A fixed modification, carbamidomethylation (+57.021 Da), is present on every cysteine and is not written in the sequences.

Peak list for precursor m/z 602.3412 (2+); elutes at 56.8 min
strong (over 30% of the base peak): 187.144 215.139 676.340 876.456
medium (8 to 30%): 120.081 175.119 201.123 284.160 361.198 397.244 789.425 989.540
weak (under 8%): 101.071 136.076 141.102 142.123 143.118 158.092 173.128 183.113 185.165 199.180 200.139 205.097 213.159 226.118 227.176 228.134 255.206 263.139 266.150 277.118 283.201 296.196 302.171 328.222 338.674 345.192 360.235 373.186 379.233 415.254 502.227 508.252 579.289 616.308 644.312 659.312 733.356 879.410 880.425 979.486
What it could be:
1) TLISLPAGFER - 0.99
Matched intensity: 79%
Taxon: Synechococcus elongatus
Observed mass: 1202.668 Da
Residues the ladder does not order: T1-L2, G8-E10
Fragment ions:
m/z 187.144: a2
m/z 676.340: y6
m/z 215.139: b2
m/z 876.456: y8
m/z 989.540: y9
m/z 175.119: y1
m/z 397.244: b4-H2O
m/z 201.123: int IS
m/z 120.081: imm. F
m/z 789.425: y7
m/z 173.128: int IS-CO
m/z 659.312: y6-NH3
m/z 338.674: y6++
m/z 226.118: int PAG
m/z 183.113: int IS-H2O
m/z 415.254: b4
m/z 508.252: y4
m/z 579.289: y5
m/z 328.222: b3
m/z 199.180: int LI-CO
m/z 373.186: int PAGF
m/z 227.176: int LI
m/z 158.092: y1-NH3
m/z 502.227: int PAGFE
m/z 205.097: int GF
m/z 277.118: int FE

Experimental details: organism=Synechococcus elongatus PCC 7942 = FACHB-805. Conditions of this sample: strain: PCC 7942; material: isolated thylakoid membranes; genotype: wild type; medium: BG11; treatment: growth light (40 µmol photons m-2 s-1); time: 14 days. Protease: trypsin. Mass spectrometer: Q Exactive.